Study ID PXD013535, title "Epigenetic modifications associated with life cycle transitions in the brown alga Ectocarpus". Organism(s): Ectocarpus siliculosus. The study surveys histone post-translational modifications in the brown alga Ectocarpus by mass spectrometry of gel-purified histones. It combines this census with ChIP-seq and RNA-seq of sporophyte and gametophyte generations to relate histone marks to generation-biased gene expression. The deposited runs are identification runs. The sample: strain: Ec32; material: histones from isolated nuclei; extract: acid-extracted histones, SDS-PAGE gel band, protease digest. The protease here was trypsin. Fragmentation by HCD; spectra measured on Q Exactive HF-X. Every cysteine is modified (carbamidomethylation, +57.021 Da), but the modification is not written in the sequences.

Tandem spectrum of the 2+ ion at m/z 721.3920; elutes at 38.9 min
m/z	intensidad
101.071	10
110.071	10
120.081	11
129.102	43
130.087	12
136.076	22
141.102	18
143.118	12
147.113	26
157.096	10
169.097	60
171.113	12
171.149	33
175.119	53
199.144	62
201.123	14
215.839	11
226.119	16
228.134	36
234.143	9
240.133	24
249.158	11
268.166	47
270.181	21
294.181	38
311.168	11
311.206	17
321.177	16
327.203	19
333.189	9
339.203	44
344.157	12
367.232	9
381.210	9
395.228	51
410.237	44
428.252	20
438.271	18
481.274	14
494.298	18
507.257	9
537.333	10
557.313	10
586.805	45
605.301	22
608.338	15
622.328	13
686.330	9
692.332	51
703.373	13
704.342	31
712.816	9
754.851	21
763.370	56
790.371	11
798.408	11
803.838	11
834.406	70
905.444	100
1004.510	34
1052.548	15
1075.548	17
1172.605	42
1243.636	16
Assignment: VVAPAVAAASSSANAR
Reliability: 99%
Modified residues: none
Calculated monoisotopic mass: 1440.7685 Da
Error: +0.7 ppm
Matched intensity: 60%
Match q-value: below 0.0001
Protein: Heat shock protein 40 (Hsp40, D7FN52)
Location: 524-539
Protein's organism: Ectocarpus siliculosus
Neutral mass: 1440.769 Da
Ions assigned: int. AP-CO at 141.102, int. VA-CO at 143.118, int. AP at 169.097, int. VA at 171.113, a2 at 171.149, y1 at 175.119, b2 at 199.144, int. APA at 240.133, int. VAP at 268.166, b3 at 270.181, int. VAPA at 339.203, int. SANA at 344.157, b4 at 367.232, int. PAVAA at 410.237, b5 at 438.271, int. PAVAAA at 481.274, y13++ at 586.805, y6 at 605.301, y14++ at 622.328, y7 at 692.332, y8 at 763.370, y9 at 834.406, y10 at 905.444, y11 at 1004.510, y12 at 1075.548, y13 at 1172.605, y14 at 1243.636